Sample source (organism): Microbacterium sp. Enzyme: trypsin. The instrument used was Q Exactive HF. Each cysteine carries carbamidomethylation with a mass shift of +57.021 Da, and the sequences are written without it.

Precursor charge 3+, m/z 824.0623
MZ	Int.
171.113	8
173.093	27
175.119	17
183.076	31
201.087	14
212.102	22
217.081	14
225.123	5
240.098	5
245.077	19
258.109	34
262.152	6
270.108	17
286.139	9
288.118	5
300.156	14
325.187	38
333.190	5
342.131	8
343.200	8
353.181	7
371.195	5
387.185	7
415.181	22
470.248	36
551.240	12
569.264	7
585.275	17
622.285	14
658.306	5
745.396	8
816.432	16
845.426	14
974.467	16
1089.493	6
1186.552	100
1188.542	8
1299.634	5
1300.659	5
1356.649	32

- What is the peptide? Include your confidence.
  #1 EAGIDTAVDELGLPDEFIDHASR 0.99

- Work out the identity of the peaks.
  y10 (1186.552); y4 (470.248); b3 (258.109); y12 (1356.649); b2-H2O (183.076); a2 (173.093); internal-AVDE (415.181); internal-DE (245.077); y5 (585.275); internal-DTA-H2O (270.108); y1 (175.119); y8 (974.467); internal-ELG (300.156); b2 (201.087); internal-DT (217.081); y7 (845.426); internal-GID (286.139); a4 (343.200); internal-GI (171.113); internal-PDE (342.131); b4-H2O (353.181); b6-H2O (569.264); internal-GIDT (387.185); y2 (262.152); y9 (1089.493); b3-H2O (240.098); y3 (333.190); b4 (371.195); b7 (658.306); y11 (1299.634); internal-DTA (288.118)

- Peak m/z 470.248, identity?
  The peak at m/z 470.248 is the ion y4, which here means the last 4 residues (HASR), charge 1+.

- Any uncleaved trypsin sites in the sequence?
  Zero missed sites.

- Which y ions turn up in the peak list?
  y1, y2, y3, y4, y5, y7, y8, y9, y10, y11 and y12.

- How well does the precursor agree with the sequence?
  A theoretical m/z of 824.0626 puts the error at -0.4 ppm.